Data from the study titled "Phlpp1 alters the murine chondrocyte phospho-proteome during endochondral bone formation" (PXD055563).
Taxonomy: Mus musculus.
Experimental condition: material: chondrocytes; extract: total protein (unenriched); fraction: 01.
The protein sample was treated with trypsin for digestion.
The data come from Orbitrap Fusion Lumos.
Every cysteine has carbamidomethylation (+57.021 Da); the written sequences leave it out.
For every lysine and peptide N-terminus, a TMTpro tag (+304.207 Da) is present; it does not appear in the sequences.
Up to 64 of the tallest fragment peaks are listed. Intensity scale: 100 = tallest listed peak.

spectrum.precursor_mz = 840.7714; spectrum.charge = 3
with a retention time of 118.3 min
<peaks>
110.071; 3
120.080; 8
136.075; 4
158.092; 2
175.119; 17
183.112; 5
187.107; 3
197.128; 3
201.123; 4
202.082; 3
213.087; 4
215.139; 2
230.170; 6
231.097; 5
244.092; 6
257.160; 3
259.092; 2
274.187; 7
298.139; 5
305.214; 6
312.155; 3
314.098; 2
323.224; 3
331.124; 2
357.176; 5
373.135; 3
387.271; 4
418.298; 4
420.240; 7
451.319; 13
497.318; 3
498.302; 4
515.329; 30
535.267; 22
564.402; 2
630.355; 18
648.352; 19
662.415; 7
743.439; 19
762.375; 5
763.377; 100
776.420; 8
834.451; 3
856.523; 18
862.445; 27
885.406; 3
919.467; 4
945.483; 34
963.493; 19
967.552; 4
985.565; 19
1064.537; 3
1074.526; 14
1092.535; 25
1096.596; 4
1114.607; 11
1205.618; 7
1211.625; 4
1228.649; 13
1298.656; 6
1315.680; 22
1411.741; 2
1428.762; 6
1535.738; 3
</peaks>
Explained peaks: 175.119 is y1 +R | 274.187 is y2 +V | 387.271 is y3 +L | 515.329 is y4 +Q | 630.355 is y5 +D | 743.439 is y6 +L | 856.523 is y7 +L | 985.565 is y8 +E | 1114.607 is y9 +E | 1228.649 is y10 +N | 1315.680 is y11 +S | 1428.762 is y12 +L | 420.240 is b1 +D | 535.267 is b2 +D | 648.352 is b3 +L | 763.377 is b4 +D | 862.445 is b5 +V | 963.493 is b6 +T | 1092.535 is b7 +E | 1205.618 is b8 +L | 1535.738 is b11 +SNE | 158.092 is y1-17 | 257.160 is y2-17 | 497.318 is y4-18 | 498.302 is y4-17 | 967.552 is y8-18 | 1096.596 is y9-18 | 1211.625 is y10-17 | 1298.656 is y11-17 | 1411.741 is y12-17 | 945.483 is b6-18 | 1074.526 is b7-18 | 834.451 is a5 | 1064.537 is a7 | 183.112 is int. VT-18 | 201.123 is int. VT | 202.082 is int. SN | 213.087 is int. TE-18 | 231.097 is int. TE | 244.092 is int. NE | 259.092 is int. EE | 331.124 is int. SNE | 357.176 is int. LDQ | 373.135 is int. NEE | 305.214 is intact tag
First choice: DDLDVTELSNEELLDQLVR
Est. probability: 99%
Modified residues: only the fixed ones
Molecular formula: C101[13C]7H179N25[15N]2O41
Explained intensity: 86%
Cleavages seen: 18 of 18
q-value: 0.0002
Neutral mass: 2519.292 Da
Order not fixed by the main ion series: none